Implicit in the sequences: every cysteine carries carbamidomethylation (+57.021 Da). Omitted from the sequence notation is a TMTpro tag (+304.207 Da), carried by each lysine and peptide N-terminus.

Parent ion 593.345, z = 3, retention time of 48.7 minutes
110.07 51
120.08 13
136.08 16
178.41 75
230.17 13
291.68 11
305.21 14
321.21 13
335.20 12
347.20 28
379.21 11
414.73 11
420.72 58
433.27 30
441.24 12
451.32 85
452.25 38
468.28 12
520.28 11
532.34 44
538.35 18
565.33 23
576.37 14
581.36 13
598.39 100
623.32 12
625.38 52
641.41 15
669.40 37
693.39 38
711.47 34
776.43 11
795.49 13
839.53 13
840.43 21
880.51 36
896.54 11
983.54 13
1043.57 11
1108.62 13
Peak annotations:
120.08 → imm F
305.21 → tag ion
451.32 → y1
452.25 → b1
565.33 → b2
581.36 → y2-NH3
598.39 → y2
693.39 → b3
711.47 → y3
776.43 → b4-CH4SO
839.53 → y4
840.43 → b4
Ranked matches:
1. M(+15.99)LQM(+15.99)VQLFK (almost certain, 99%)
Mods: oxidation on M1 and oxidation on M4 | Explained intensity: 38% | From protein: SEC14 domain and spectrin repeat-containing protein 1 (SESTD1, Q86VW0) | Protein positions: 493-501 | Organism: Homo sapiens | Order not shown by the fragments: none

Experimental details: Species sampled: Homo sapiens. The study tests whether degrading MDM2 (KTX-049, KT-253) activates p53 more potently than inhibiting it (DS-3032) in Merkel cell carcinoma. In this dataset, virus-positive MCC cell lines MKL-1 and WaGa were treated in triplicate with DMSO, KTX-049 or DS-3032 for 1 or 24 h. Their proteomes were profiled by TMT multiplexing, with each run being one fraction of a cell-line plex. Digest: trypsin. The instrument was Orbitrap Fusion Lumos, and the fragmentation method was HCD.